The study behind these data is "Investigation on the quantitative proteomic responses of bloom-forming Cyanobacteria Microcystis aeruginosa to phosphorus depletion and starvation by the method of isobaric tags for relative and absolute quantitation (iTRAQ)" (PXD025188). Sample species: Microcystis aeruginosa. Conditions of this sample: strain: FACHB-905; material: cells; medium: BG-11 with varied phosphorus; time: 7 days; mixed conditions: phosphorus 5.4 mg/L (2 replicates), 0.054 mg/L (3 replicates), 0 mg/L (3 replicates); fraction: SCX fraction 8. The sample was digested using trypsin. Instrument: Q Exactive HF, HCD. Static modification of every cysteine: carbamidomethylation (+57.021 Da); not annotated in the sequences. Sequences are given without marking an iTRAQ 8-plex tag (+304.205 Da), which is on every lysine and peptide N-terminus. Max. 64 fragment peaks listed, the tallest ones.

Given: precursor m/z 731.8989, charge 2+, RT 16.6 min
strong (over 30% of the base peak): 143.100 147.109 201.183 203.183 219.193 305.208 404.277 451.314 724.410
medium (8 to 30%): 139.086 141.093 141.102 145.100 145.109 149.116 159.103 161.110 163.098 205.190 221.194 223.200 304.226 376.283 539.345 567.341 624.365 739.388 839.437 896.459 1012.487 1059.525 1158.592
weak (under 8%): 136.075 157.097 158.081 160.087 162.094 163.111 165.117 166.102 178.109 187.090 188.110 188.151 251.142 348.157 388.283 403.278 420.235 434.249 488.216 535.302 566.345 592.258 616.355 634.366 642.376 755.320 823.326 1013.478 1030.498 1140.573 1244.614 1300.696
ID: VYGN(+0.98)GTDK (prob. 99%)
Calculated monoisotopic mass: 1461.7925 Da | Error: -6.3 ppm | Intensity explained: 33% | Backbone bonds with an ion: 6 of 7 | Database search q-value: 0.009 | Organism: Microcystis aeruginosa | Observed mass: 1461.783 Da
Ion assignments: imm. Y 136.075, a1 376.283, b1 404.277, y1 451.314, a2 539.345, y2 566.345, b2 567.341, b3 624.365, y4 724.410, b4 739.388, y5 839.437, y6 896.459, b7 1012.487, y7 1059.525